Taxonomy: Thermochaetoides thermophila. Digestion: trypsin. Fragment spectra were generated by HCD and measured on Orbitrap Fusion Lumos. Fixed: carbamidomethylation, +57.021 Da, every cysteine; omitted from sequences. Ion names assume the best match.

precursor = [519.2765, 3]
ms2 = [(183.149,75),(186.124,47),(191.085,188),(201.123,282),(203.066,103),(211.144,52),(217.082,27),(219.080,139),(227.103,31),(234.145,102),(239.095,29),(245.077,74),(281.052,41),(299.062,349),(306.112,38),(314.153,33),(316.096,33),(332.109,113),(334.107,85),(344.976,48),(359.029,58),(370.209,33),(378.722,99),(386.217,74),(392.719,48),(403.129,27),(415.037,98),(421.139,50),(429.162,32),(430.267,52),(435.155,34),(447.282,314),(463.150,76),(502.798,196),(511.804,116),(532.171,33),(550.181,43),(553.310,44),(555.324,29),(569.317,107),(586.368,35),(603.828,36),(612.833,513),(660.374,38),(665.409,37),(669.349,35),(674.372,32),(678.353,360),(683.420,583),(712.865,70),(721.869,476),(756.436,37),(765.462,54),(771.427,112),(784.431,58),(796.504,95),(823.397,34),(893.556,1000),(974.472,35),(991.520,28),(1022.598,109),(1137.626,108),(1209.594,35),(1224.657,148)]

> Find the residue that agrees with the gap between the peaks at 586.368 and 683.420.
The step is 97.052; proline (P) has residue mass 97.053 and matches it.

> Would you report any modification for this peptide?
Modifications to report: none.

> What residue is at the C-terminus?
K (lysine).

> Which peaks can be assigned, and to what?
234.145	y2 +SK
430.267	y4 +PV
586.368	y5 +R
683.420	y6 +P
796.504	y7 +L
893.556	y8 +P
447.282	y8(2+)
1022.598	y9 +E
511.804	y9(2+)
1137.626	y10 +D
569.317	y10(2+)
1224.657	y11 +S
612.833	y11(2+)
678.353	y12(2+) +M
721.869	y13(2+) +S
201.123	b2 +LS
665.409	y6-18
502.798	y9-18(2+)
603.828	y11-18(2+)
669.349	y12-18(2+)
712.865	y13-18(2+)
314.153	b3-18
183.149	int(PL-28)
191.085	int(SM-28)
203.066	int(SD)
211.144	int(PL)
217.082	int(DE-28)
219.080	int(SM)
227.103	int(EP)
245.077	int(DE)
306.112	int(SMS)
316.096	int(MSD-18)
332.109	int(SDE)
334.107	int(MSD)
421.139	int(SMSD)
429.162	int(SDEP)
463.150	int(MSDE)

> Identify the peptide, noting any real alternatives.
1. LSMSDEPLPRPVSK	99%

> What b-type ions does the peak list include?
b2.